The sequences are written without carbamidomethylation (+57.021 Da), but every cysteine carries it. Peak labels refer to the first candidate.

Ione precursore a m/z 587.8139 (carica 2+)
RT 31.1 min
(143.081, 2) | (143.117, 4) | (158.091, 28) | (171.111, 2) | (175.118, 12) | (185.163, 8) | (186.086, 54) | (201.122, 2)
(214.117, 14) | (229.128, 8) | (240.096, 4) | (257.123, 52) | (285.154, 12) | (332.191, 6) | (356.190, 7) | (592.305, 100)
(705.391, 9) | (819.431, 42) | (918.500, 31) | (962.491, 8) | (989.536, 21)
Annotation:
- y4, 332.191
- y6, 592.305
- y7, 705.391
- y8, 819.431
- y9, 918.500
- y10, 989.536
- b2, 186.086
- b3, 257.123
- b4, 356.190
- y2-NH3, 201.122
- b3-NH3, 240.096
- a2, 158.091
- a3, 229.128
- int AA, 143.081
- int AV-CO, 143.117
- int AV, 171.111
- int VN, 214.117
- int AVN, 285.154
Proposed sequence: NAAVNIPYGGAK
ID confidence: very strong
Close rivals: none
Modifications: none
Molecular formula: C52H83N15O16
Mass error: -0.8 ppm
Backbone bonds with an ion: 6 of 11
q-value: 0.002
Stretches of unproven order: N1-A2, P7-Y8, G9-K12

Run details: Peptides were generated by digestion with trypsin. The peptides were measured on Q Exactive.